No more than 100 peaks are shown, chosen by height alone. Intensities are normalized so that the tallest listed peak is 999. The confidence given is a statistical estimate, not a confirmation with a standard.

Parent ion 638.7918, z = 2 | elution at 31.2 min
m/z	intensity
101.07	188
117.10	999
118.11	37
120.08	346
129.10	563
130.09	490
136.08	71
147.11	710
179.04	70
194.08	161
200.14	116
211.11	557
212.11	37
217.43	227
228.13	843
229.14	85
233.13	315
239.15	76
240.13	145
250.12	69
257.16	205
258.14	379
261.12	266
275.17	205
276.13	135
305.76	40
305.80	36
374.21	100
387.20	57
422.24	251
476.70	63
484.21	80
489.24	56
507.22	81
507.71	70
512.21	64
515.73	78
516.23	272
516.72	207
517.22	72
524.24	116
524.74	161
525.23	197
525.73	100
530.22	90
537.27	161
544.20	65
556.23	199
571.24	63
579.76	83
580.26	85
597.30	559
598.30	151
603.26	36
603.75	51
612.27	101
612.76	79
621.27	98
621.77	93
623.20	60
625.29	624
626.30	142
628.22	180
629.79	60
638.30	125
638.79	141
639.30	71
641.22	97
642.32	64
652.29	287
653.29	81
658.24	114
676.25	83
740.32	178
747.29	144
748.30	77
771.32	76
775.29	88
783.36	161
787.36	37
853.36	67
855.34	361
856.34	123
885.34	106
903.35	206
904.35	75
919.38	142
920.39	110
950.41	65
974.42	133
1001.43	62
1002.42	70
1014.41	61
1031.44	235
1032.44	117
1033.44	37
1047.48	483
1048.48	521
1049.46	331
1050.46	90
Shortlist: unidentified
Neutral mass: 1275.569 Da

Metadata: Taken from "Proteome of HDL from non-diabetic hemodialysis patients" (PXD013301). This sample is of Homo sapiens origin. The enzyme used for digestion was trypsin. Tandem mass spectra were obtained on Q Exactive.